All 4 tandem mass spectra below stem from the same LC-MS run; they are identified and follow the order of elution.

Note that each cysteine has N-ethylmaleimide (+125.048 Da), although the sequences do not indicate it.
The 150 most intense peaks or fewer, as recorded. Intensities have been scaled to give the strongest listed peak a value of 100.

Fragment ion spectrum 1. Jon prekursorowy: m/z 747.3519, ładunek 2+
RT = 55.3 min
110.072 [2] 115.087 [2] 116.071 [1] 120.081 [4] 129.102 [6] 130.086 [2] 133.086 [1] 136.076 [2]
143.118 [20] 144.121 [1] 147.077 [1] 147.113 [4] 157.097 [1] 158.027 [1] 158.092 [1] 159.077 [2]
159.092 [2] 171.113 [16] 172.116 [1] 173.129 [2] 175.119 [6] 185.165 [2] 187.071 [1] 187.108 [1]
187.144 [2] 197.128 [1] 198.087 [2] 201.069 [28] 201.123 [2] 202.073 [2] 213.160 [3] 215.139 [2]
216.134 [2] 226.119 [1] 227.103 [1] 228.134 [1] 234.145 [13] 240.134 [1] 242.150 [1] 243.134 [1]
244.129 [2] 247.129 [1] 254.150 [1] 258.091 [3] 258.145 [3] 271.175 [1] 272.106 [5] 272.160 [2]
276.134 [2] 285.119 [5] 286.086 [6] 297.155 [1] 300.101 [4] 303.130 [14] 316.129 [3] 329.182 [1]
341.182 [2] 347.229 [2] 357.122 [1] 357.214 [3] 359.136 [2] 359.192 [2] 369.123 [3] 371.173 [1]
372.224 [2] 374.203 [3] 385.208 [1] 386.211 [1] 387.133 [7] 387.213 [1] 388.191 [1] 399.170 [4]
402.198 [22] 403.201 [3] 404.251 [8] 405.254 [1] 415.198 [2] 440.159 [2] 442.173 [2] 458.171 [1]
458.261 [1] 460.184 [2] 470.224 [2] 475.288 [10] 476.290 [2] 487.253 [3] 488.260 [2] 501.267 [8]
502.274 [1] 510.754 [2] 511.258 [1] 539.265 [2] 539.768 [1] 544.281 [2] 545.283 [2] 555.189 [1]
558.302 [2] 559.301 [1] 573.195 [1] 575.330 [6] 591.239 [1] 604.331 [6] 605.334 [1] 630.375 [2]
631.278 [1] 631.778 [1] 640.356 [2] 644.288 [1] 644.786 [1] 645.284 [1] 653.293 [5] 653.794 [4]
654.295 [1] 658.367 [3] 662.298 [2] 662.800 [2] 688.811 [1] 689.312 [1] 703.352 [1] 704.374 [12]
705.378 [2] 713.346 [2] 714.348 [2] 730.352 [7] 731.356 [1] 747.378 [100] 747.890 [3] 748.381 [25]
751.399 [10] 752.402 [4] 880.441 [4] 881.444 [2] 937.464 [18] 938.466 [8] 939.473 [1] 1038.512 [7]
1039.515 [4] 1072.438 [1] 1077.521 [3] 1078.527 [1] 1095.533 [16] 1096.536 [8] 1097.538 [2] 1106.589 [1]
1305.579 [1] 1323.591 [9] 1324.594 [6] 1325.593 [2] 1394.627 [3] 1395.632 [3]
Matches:
* VACGTGEFEAGISK, secure
Calculated monoisotopic mass: 1492.6868 Da | Backbone bonds with an ion: 13 of 13 | Order not shown by the fragments: none
Fragment annotation:
  120.081 imm. F
  129.102 y1-H2O
  130.086 y1-NH3
  143.118 a2
  144.121 a2 M+1
  147.113 y1
  159.077 int. GT
  171.113 b2
  172.116 b2 M+1
  173.129 int. IS-CO
  187.071 int. GE
  201.123 int. IS
  216.134 y2-H2O
  234.145 y2
  240.134 int. GIS-H2O
  242.150 int. AGI
  258.091 int. CG-CO
  258.145 int. GIS
  272.106 int. AC-CO
  286.086 int. CG
  300.101 int. AC
  329.182 int. AGIS
  347.229 y3
  357.122 int. ACG
  369.123 int. CGT-H2O
  371.173 a3
  387.133 int. CGT
  399.170 b3
  404.251 y4
  405.254 y4 M+1
  458.171 int. ACGT
  458.261 y5-NH3
  475.288 y5
  476.290 y5 M+1
  510.754 y10-H2O(2+)
  511.258 y10-H2O(2+) M+1
  539.265 y11-H2O(2+)
  539.768 y11-H2O(2+) M+1
  604.331 y6
  605.334 y6 M+1
  653.293 y12-H2O(2+)
  653.794 y12-H2O(2+) M+1
  654.295 y12-H2O(2+) M+2
  662.298 y12(2+)
  662.800 y12(2+) M+1
  688.811 y13-H2O(2+)
  689.312 y13-H2O(2+) M+1
  751.399 y7
  752.402 y7 M+1
  880.441 y8
  881.444 y8 M+1
  937.464 y9
  938.466 y9 M+1
  939.473 y9 M+2
  1038.512 y10
  1039.515 y10 M+1
  1072.438 b10-H2O
  1077.521 y11-H2O
  1078.527 y11-H2O M+1
  1095.533 y11
  1096.536 y11 M+1
  1097.538 y11 M+2
  1305.579 y12-H2O
  1323.591 y12
  1324.594 y12 M+1
  1325.593 y12 M+2
  1394.627 y13
  1395.632 y13 M+1

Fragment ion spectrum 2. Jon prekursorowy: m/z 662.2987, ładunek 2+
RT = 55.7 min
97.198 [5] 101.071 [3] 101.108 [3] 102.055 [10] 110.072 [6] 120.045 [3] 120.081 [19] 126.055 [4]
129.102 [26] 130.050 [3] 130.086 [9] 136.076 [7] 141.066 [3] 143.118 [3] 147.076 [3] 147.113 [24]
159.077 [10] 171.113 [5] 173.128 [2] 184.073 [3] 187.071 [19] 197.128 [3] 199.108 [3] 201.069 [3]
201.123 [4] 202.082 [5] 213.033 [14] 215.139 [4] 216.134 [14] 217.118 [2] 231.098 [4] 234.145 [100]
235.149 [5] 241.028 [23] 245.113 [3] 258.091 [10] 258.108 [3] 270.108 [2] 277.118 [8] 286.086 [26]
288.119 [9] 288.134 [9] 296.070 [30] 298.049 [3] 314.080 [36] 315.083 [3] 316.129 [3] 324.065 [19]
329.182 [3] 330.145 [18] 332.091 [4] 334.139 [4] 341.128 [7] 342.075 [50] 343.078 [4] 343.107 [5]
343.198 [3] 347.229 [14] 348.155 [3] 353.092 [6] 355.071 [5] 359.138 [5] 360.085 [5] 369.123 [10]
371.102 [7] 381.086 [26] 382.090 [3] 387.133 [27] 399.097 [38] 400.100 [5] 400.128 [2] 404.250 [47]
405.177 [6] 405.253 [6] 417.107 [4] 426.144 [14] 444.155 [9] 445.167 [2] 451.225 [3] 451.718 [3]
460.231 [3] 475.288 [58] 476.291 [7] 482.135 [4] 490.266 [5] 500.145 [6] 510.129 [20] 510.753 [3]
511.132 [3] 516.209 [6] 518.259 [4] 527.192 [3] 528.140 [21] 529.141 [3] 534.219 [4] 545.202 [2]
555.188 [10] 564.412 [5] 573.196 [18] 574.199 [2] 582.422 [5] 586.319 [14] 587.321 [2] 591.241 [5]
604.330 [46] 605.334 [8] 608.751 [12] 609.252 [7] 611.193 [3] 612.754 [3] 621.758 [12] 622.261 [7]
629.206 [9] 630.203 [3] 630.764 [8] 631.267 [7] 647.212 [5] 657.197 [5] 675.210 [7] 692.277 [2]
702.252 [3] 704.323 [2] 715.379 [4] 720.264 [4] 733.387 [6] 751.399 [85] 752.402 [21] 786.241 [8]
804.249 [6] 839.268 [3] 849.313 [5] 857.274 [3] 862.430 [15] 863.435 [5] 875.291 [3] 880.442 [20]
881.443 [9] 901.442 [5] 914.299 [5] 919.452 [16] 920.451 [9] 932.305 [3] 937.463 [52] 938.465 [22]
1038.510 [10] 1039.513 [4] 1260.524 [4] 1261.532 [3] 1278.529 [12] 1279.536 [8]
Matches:
* CGTGEFEAGISK, secure
Calculated monoisotopic mass: 1322.5813 Da | Backbone bonds with an ion: 10 of 11 | Order not shown by the fragments: C1-G2
Fragment annotation:
  101.108 imm. K
  102.055 imm. E
  120.081 imm. F
  129.102 y1-H2O
  130.086 y1-NH3
  141.066 int. GT-H2O
  143.118 int. GI-CO
  147.113 y1
  159.077 int. GT
  171.113 int. GI
  173.128 int. IS-CO
  187.071 int. GE
  201.069 a1
  201.123 int. IS
  216.134 y2-H2O
  217.118 y2-NH3
  234.145 y2
  235.149 y2 M+1
  258.091 a2
  258.108 int. EAG
  270.108 int. TGE-H2O
  277.118 int. EF
  286.086 b2
  288.119 int. TGE
  316.129 int. GEF-H2O
  329.182 int. AGIS
  330.145 int. FEA-H2O
  334.139 int. GEF
  347.229 y3
  348.155 int. FEA
  359.138 a3
  369.123 b3-H2O
  387.133 b3
  404.250 y4
  405.177 int. FEAG
  405.253 y4 M+1
  426.144 b4-H2O
  444.155 b4
  460.231 y9-H2O(2+)
  475.288 y5
  476.291 y5 M+1
  510.753 y10-H2O(2+)
  545.202 a5
  555.188 b5-H2O
  573.196 b5
  574.199 b5 M+1
  586.319 y6-H2O
  587.321 y6-H2O M+1
  604.330 y6
  605.334 y6 M+1
  702.252 b6-H2O
  720.264 b6
  733.387 y7-H2O
  751.399 y7
  752.402 y7 M+1
  849.313 b7
  862.430 y8-H2O
  863.435 y8-H2O M+1
  880.442 y8
  881.443 y8 M+1
  919.452 y9-H2O
  920.451 y9-H2O M+1
  937.463 y9
  938.465 y9 M+1
  1038.510 y10
  1039.513 y10 M+1

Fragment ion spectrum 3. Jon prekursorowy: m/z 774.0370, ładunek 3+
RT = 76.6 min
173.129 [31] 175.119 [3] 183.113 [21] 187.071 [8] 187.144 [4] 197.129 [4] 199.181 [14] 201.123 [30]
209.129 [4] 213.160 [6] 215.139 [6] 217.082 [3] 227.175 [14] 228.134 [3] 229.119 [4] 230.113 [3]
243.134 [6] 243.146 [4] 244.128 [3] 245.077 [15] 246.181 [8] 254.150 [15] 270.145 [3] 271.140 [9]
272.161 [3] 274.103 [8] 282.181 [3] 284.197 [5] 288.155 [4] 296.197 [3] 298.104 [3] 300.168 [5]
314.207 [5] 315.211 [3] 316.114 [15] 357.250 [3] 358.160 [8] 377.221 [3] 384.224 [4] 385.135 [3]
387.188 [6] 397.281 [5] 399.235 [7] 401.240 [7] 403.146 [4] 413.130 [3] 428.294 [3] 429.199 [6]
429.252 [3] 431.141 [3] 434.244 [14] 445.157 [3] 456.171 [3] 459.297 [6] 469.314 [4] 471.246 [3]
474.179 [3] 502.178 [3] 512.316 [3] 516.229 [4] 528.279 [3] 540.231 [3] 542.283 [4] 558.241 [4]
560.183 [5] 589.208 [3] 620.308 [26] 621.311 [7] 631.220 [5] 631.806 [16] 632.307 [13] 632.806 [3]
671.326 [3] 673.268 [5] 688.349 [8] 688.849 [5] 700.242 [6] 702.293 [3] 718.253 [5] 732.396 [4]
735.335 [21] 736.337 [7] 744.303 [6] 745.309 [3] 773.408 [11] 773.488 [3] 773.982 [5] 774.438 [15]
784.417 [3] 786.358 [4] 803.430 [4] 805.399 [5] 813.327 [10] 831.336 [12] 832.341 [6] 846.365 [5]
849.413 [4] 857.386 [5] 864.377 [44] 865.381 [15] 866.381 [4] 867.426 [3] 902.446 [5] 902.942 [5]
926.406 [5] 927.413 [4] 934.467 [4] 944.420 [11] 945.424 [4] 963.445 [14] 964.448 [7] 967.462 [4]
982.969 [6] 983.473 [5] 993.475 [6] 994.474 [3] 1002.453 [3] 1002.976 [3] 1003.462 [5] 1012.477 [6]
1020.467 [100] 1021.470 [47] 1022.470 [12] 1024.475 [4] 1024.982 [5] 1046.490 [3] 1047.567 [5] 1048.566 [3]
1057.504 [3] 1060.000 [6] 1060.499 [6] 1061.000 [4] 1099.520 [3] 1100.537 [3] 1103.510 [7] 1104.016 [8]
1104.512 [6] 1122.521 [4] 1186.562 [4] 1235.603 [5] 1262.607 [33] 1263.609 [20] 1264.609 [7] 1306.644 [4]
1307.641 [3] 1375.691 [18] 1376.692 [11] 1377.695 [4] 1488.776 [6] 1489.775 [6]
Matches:
* LSADEADELLK[+114.0429]GVEDGEGMVK with an M+1 precursor, secure
Calculated monoisotopic mass: 2318.0948 Da | Backbone bonds with an ion: 17 of 20 | Order not shown by the fragments: A6-D7, G16-E17, V20-K21
Fragment annotation:
  173.129 a2
  183.113 b2-H2O
  187.071 int. AD
  199.181 int. LL-CO
  201.123 b2
  215.139 int. EL-CO
  217.082 int. DE-CO
  227.175 int. LL
  229.119 int. VE
  243.134 int. EL
  245.077 int. DE
  246.181 y2
  254.150 b3-H2O
  272.161 b3
  274.103 int. SAD
  298.104 int. ADE-H2O
  300.168 int. K[+114.0429]G
  316.114 int. ADE
  358.160 int. DEL
  377.221 y3
  387.188 b4
  399.235 int. K[+114.0429]GV
  403.146 int. SADE
  429.199 int. ADEL
  431.141 int. DEAD
  434.244 y4
  445.157 int. EADE
  469.314 int. LLK[+114.0429]
  471.246 int. DELL
  512.316 int. LK[+114.0429]GV
  516.229 b5
  528.279 int. K[+114.0429]GVE
  620.308 y6
  621.311 y6 M+1
  631.806 y11(2+)
  632.307 y11(2+) M+1
  632.806 y11(2+) M+2
  688.349 y12(2+)
  688.849 y12(2+) M+1
  702.293 b7
  735.335 y7
  736.337 y7 M+1
  813.327 b8-H2O
  831.336 b8
  832.341 b8 M+1
  846.365 y8-H2O
  864.377 y8
  865.381 y8 M+1
  866.381 y8 M+2
  902.446 y16(2+)
  902.942 y16(2+) M+1
  926.406 b9-H2O
  927.413 b9-H2O M+1
  944.420 b9
  945.424 b9 M+1
  963.445 y9
  964.448 y9 M+1
  1002.453 y10-H2O
  1003.462 y10-H2O M+1
  1020.467 y10
  1021.470 y10 M+1
  1022.470 y10 M+2
  1024.475 y18(2+)
  1024.982 y18(2+) M+1
  1057.504 b10
  1060.000 y19(2+)
  1060.499 y19(2+) M+1
  1061.000 y19(2+) M+2
  1103.510 y20(2+)
  1104.016 y20(2+) M+1
  1104.512 y20(2+) M+2
  1262.607 y11
  1263.609 y11 M+1
  1264.609 y11 M+2
  1375.691 y12
  1376.692 y12 M+1
  1377.695 y12 M+2
  1488.776 y13
  1489.775 y13 M+1

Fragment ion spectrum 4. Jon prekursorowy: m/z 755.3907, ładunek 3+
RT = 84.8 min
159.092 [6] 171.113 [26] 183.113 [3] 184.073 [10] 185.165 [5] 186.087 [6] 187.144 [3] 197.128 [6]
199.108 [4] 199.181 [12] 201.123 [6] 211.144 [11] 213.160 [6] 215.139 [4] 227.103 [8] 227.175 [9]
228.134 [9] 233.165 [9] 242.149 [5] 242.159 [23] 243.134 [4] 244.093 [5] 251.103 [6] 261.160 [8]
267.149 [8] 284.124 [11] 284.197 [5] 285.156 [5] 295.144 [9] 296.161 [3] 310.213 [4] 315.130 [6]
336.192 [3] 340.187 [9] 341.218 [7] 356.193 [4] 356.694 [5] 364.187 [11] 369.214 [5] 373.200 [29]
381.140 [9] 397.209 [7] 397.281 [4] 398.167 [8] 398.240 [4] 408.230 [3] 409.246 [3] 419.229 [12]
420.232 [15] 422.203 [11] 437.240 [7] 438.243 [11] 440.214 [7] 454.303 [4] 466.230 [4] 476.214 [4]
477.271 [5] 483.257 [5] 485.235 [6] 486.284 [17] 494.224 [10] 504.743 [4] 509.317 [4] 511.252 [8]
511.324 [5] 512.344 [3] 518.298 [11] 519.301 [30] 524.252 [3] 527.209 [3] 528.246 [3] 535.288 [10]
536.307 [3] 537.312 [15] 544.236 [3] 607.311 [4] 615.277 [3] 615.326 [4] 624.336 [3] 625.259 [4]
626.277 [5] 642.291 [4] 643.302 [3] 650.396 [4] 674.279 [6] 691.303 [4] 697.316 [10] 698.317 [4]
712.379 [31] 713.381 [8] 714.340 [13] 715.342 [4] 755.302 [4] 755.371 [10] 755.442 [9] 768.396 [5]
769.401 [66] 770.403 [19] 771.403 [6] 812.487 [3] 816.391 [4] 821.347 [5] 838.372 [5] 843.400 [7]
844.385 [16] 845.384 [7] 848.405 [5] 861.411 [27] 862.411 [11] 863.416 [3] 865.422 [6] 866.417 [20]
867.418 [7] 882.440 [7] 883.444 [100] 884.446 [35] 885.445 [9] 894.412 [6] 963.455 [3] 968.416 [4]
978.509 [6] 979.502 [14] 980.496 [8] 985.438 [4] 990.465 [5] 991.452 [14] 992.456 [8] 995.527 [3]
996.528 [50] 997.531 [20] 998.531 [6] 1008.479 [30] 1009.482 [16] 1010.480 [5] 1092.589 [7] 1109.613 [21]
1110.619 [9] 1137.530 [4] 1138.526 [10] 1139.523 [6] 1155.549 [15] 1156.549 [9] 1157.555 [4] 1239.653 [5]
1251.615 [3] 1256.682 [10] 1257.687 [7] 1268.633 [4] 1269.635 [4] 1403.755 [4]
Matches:
* AVANETGAFFFLINGPEIMSK[+8.0142], secure
Calculated monoisotopic mass: 2263.1438 Da | Backbone bonds with an ion: 16 of 20 | Order not shown by the fragments: A1-V2, T6-A8, S20-K21
Fragment annotation:
  171.113 b2
  186.087 int. AN
  199.108 int. PE-CO
  199.181 int. LI-CO
  215.139 int. EI-CO
  227.103 int. PE
  227.175 int. LI
  228.134 int. IN
  233.165 int. FL-CO
  242.149 b3
  242.159 y2
  243.134 int. EI
  244.093 int. NE
  261.160 int. FL
  267.149 int. FF-CO
  284.124 int. GPE
  285.156 int. VAN
  295.144 int. FF
  315.130 int. ANE
  340.187 int. PEI
  341.218 int. LIN
  356.193 b4
  356.694 y6(2+)
  373.200 y3
  397.209 int. GPEI
  398.167 int. NGPE
  398.240 int. LING
  408.230 int. FFL
  485.235 b5
  486.284 y4
  615.326 y5
  626.277 b7-NH3
  697.316 b8-NH3
  698.317 b8-NH3 M+1
  712.379 y6
  713.381 y6 M+1
  714.340 b8
  715.342 b8 M+1
  769.401 y7
  770.403 y7 M+1
  771.403 y7 M+2
  843.400 b9-H2O
  844.385 b9-NH3
  845.384 b9-NH3 M+1
  861.411 b9
  862.411 b9 M+1
  863.416 b9 M+2
  866.417 y8-NH3
  867.418 y8-NH3 M+1
  883.444 y8
  884.446 y8 M+1
  885.445 y8 M+2
  978.509 y9-H2O
  979.502 y9-NH3
  990.465 b10-H2O
  991.452 b10-NH3
  992.456 b10-NH3 M+1
  996.528 y9
  997.531 y9 M+1
  998.531 y9 M+2
  1008.479 b10
  1009.482 b10 M+1
  1010.480 b10 M+2
  1092.589 y10-NH3
  1109.613 y10
  1110.619 y10 M+1
  1137.530 b11-H2O
  1138.526 b11-NH3
  1139.523 b11-NH3 M+1
  1155.549 b11
  1156.549 b11 M+1
  1157.555 b11 M+2
  1239.653 y11-NH3
  1251.615 b12-NH3
  1256.682 y11
  1257.687 y11 M+1
  1268.633 b12
  1269.635 b12 M+1
  1403.755 y12

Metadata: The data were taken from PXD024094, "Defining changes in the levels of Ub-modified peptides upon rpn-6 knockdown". The sample was sourced from Caenorhabditis elegans. Digestion was done with trypsin. MS instrument: Q Exactive HF | fragmentation: HCD.